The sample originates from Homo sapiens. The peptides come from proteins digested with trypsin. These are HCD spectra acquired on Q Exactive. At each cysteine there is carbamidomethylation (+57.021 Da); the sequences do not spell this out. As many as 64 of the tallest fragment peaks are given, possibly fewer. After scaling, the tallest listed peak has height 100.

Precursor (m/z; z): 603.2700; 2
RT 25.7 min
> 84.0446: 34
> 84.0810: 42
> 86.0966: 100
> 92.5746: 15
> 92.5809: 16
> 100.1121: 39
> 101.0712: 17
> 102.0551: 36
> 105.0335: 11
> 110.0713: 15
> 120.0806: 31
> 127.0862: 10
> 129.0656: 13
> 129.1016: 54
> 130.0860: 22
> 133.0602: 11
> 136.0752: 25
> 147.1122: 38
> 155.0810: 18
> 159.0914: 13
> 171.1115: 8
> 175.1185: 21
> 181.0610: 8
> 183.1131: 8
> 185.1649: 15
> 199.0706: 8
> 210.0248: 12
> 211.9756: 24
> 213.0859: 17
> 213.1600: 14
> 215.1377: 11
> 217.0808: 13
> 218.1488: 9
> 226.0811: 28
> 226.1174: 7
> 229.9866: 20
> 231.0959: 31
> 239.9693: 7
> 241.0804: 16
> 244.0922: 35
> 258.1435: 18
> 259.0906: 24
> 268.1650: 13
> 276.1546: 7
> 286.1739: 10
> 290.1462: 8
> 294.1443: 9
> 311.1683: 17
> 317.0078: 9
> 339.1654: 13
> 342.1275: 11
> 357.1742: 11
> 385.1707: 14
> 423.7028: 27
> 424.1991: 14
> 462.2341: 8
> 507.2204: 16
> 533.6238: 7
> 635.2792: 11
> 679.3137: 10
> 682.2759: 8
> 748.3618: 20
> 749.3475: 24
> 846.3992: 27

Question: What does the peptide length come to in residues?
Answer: The peptide has 10 residues.

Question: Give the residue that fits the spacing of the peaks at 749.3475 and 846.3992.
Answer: The gap equals 97.0517 and corresponds to proline (P), which has a residue mass of 97.0528.

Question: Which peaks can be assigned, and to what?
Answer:
129.1016  y1-H2O
84.0810  immonium K-NH3
147.1122  y1
102.0551  a1
84.0446  immonium E-H2O
231.0959  a2
423.7028  y7++
846.3992  y7
259.0906  b2
749.3475  y6
130.0860  y1-NH3
258.1435  y2-H2O
241.0804  b2-H2O
385.1707  int. ETPG
159.0914  immonium W
342.1275  b3-H2O
357.1742  int. TPGT
462.2341  y3
276.1546  y2

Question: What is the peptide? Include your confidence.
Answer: EETPGTEWEK
Conf.: 99%